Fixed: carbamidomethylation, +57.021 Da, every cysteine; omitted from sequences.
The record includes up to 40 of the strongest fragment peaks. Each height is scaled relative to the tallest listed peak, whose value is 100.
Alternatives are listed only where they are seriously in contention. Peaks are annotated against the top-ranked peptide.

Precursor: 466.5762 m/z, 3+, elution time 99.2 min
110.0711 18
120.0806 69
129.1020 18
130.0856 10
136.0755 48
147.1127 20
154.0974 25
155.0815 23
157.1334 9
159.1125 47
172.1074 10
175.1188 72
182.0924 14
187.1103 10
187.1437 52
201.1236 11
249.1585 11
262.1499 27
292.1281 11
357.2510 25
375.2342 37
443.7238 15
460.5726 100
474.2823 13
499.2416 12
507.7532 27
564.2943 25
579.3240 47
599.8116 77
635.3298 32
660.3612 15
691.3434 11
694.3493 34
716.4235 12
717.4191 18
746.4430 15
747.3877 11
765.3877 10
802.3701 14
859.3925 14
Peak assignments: nothing assigned
Top candidate: unassigned
Measured neutral mass: 1396.707 Da

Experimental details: Sample from Mus musculus. The digesting enzyme was trypsin. Run on Orbitrap Exploris 480, fragmented with HCD.